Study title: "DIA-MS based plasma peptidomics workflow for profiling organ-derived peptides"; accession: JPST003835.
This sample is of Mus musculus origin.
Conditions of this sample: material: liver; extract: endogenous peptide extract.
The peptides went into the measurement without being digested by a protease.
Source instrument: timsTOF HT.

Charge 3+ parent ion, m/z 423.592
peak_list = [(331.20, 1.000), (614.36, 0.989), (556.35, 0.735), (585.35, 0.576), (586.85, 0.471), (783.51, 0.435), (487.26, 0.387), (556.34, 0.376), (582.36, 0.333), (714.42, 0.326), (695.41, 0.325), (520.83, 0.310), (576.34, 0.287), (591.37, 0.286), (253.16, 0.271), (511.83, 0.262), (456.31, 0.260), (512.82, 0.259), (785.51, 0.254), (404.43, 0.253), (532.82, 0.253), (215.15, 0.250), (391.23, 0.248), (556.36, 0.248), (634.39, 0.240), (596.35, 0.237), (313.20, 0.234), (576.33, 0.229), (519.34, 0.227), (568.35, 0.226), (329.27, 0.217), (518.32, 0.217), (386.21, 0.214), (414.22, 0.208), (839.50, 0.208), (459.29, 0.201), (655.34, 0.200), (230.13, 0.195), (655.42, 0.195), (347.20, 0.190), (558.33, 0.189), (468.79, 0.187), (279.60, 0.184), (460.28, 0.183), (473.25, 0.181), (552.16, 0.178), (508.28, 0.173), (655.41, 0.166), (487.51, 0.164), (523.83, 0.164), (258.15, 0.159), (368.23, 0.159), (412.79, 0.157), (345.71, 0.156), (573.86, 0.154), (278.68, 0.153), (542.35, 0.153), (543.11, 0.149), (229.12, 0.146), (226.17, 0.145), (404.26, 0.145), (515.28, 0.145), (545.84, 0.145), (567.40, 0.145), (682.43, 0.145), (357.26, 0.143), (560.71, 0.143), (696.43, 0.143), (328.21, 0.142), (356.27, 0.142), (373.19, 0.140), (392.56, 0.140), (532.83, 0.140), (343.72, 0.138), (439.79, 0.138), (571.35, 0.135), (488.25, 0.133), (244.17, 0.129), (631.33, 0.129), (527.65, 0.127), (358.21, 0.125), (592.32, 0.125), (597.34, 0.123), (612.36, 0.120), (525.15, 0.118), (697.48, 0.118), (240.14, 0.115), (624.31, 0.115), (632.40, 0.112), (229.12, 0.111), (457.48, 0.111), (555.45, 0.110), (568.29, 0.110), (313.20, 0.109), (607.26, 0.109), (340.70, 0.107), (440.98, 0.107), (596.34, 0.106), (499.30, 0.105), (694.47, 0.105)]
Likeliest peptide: VEEKKVPKPKS
ID confidence: firm
Theoretical neutral mass: 1267.7500 Da; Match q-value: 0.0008; From protein: NADH dehydrogenase [ubiquinone] iron-sulfur protein 4, mitochondrial (Ndufs4, Q9CXZ1); Species: Mus musculus
Fragment assignments: 331.20 (y3+); 614.36 (b5+); 556.35 (y5+); 585.35 (y10++); 783.51 (y7+); 582.36 (b10++); 695.41 (b6-H2O+); 520.83 (y9++); 576.34 (y10-H2O++); 511.83 (y9-H2O++); 456.31 (y8++); 518.32 (b9++); 459.29 (y4+); 655.42 (y6+); 573.86 (b10-NH3++); 278.68 (y5++); 229.12 (b2+); 328.21 (y6++); 356.27 (internal KKV); 596.34 (b5-H2O+)